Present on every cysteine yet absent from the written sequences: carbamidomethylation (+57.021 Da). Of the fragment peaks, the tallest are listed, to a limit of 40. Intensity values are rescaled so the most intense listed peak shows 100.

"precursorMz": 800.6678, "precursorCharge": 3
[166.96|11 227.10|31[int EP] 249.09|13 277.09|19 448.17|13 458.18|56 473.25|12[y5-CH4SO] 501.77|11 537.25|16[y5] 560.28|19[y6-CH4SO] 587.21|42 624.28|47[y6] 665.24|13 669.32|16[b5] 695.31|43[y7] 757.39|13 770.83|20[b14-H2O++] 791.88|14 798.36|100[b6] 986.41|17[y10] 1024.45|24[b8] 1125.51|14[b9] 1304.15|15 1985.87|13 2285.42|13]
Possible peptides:
- ARFYMEPETSDSGSM[+15.9949]ASGSM[+15.9949]AR | 0.90
Mass error: -0.5 ppm
Matched intensity: 59%
Cleavages seen: 8 of 21
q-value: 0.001

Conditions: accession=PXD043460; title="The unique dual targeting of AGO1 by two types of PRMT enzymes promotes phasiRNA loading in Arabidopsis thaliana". The origin of the sample is Arabidopsis thaliana. Digested with trypsin. The experiment used Q Exactive as its mass spectrometer.